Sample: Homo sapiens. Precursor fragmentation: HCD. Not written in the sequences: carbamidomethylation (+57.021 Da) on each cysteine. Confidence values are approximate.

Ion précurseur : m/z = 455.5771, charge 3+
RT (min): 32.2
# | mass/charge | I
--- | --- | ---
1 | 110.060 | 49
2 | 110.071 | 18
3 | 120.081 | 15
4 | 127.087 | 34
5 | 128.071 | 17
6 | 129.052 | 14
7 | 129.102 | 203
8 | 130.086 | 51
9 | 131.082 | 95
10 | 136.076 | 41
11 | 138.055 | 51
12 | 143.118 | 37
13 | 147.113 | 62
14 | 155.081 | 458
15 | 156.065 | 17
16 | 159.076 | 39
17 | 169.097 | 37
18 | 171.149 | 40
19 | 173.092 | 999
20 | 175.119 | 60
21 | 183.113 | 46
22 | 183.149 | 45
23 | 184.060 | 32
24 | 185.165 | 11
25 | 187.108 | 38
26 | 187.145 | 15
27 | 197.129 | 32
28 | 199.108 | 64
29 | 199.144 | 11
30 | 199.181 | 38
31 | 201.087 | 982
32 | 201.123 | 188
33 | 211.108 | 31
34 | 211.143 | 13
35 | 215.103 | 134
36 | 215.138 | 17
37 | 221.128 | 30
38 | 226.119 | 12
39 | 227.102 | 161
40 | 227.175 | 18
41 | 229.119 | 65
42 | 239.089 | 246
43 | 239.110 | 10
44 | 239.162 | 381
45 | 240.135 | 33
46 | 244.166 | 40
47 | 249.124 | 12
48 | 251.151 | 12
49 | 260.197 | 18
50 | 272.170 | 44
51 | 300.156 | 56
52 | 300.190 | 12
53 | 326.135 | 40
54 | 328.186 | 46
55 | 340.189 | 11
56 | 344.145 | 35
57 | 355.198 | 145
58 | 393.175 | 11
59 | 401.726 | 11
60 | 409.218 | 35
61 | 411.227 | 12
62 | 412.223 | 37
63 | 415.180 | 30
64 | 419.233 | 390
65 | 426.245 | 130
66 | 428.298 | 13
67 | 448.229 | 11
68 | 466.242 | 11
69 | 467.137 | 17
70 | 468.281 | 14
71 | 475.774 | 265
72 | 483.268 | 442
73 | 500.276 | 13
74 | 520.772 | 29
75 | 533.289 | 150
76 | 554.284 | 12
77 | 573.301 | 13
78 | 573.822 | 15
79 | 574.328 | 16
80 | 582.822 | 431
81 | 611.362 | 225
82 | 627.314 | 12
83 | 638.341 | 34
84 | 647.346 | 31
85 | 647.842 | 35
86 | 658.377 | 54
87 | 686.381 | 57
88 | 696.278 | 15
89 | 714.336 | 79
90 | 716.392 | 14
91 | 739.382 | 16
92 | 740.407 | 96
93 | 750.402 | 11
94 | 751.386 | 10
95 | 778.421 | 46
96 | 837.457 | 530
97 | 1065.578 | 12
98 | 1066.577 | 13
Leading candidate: AEVDLPEKGPGPR
Match probability: 0.99
Elemental formula: C59H97N17O20 | Mass error: -0.1 ppm | Bonds covered: 11 of 12 | Observed mass: 1363.709 Da | Residues the ladder does not order: P10-G11
Fragment matches:
- 127.087: internal-GP-CO
- 155.081: internal-GP
- 173.092: a2
- 175.119: y1
- 183.149: internal-LP-CO
- 187.108: internal-VD-CO
- 199.108: internal-PE-CO
- 201.087: b2
- 201.123: internal-EV-CO
- 211.108: internal-EV-H2O
- 211.143: internal-LP
- 215.103: internal-VD
- 227.102: internal-PE
- 229.119: internal-EV
- 272.170: y2
- 300.156: b3
- 326.135: internal-EVD-H2O
- 328.186: internal-VDL
- 340.189: internal-LPE
- 344.145: internal-EVD
- 355.198: internal-PEK
- 409.218: y4-NH3
- 415.180: b4
- 419.233: y8++
- 426.245: y4
- 466.242: y5-NH3
- 468.281: internal-LPEK
- 475.774: y9++
- 483.268: y5
- 533.289: y10++
- 573.822: y11-H2O++
- 574.328: y11-H2O++ M+1
- 582.822: y11++
- 611.362: y6
- 638.341: y12-H2O++
- 647.346: y12++
- 647.842: y12++ M+1
- 740.407: y7
- 837.457: y8
- 1065.578: y10
- 1066.577: y10 M+1